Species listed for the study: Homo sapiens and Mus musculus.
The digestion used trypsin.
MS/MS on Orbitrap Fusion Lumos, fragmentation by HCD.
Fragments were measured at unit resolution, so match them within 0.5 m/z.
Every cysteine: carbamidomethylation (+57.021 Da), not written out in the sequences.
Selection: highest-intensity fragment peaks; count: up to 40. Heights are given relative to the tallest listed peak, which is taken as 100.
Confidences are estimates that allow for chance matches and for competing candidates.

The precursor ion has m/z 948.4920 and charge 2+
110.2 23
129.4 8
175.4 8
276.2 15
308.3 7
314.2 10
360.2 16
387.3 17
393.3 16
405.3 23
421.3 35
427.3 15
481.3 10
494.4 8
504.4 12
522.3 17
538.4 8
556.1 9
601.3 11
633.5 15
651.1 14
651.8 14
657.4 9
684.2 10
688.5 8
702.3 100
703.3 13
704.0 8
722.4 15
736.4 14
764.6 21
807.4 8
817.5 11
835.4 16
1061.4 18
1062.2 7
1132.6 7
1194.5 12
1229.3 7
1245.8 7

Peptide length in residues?
It has 17 residues.

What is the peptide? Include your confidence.
IGLHTELAPFDPTVEEK
ID confidence: 0.99

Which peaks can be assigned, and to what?
immonium H	110.2
y2	276.2
y3-H2O	387.3
a4	393.3
y3	405.3
b4	421.3
a5	494.4
y4 or b5-H2O	504.4
b5	522.3
b6-H2O	633.5
y6	702.3
y6 iso1	703.3
a7	736.4
b7	764.6
y7 or b8-H2O	817.5
b8	835.4
y9	1061.4
y9 iso1	1062.2
y10	1132.6
b11	1194.5
y11	1245.8

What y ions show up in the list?
y2, y3, y6, y9, y10 and y11.

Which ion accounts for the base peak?
The peak at m/z 702.3 is assigned to y6, which represents the last 6 residues (PTVEEK), charge 1+.

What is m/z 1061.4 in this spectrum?
Peak at m/z 1061.4, assigned y9: the last 9 residues (PFDPTVEEK), charge 1+.

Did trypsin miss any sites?
None.